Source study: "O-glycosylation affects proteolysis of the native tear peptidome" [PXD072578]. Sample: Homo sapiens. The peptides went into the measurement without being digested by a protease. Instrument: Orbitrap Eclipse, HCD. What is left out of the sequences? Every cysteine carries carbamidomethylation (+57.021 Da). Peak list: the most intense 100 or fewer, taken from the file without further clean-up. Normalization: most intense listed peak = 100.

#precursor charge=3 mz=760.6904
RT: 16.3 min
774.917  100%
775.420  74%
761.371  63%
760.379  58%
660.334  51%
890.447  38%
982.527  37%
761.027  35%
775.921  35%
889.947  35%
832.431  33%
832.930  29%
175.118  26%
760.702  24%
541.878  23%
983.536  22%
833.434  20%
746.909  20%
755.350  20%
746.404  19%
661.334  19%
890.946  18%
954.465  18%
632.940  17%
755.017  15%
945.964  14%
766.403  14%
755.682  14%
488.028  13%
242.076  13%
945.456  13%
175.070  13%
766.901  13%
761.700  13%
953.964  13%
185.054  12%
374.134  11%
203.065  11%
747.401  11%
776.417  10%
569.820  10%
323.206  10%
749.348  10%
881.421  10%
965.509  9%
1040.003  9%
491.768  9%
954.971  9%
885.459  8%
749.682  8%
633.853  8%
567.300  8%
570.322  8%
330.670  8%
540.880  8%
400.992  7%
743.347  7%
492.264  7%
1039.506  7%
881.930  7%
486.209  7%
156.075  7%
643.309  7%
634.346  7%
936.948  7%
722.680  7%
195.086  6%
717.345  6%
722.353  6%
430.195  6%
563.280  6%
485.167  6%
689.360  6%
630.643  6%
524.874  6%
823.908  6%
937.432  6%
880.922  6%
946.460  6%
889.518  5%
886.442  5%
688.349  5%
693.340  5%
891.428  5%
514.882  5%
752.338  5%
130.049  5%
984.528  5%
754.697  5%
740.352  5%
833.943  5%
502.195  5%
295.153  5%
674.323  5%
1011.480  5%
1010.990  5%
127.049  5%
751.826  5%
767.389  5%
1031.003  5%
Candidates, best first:
1) DSGNQDDGPQQRPPKPGGHHR [very strong]
Chemical formula: C92H142N36O33
Calculated monoisotopic mass: 2279.0540 Da
Precursor error: -2.0 ppm
Intensity explained: 68%
Protein match: Proline-rich protein 4 (PRR4, Q16378)
Protein positions: 61-81
Residues the ladder does not order: P9-Q10, P13-K15, G17-H20
Matched peaks: 774.92: y14^2; 775.42: y14^2+i; 660.33: y6; 890.45: y16^2+i; 982.53: y9; 775.92: y14^2+2i; 889.95: y16^2; 832.43: y15^2; 832.93: y15^2+i; 175.12: y1; 983.54: y9+i; 833.43: y15^2+2i; 746.91: y13^2+i; 755.35: precursor-NH3^3+i; 746.40: y13^2; 661.33: y6+i; 890.95: y16^2+2i; 954.47: y17^2+i; 755.02: precursor-NH3^3; 945.96: y17-NH3^2+i; 766.40: y14-NH3^2; 755.68: precursor-NH3^3+2i; 242.08: b3-H2O; 945.46: y17-NH3^2; 175.07: a2; 766.90: y14-NH3^2+i; 953.96: y17^2; 185.05: b2-H2O; 374.13: b4; 203.07: b2; 776.42: y14^2+3i; 569.82: y10^2; 323.21: PPK internal; 881.42: y16-NH3^2; 965.51: y9-NH3; 1040.00: y19^2+i; 491.77: y9^2; 954.97: y17^2+2i; 633.85: y11^2; 570.32: y10^2+i; 330.67: y6^2; 1039.51: y19^2; 881.93: y16-NH3^2+i; 643.31: y6-NH3; 195.09: GH internal; 722.35: y20^3; 563.28: y5; 485.17: b5-NH3; 689.36: y12-NH3^2; 823.91: y15-NH3^2; 880.92: y16-H2O^2; 946.46: y17-NH3^2+2i; 693.34: y19^3; 754.70: precursor-H2O^3; 833.94: y15^2+3i; 502.20: b5; 295.15: y2-NH3; 1010.99: y18^2; 1031.00: y19-NH3^2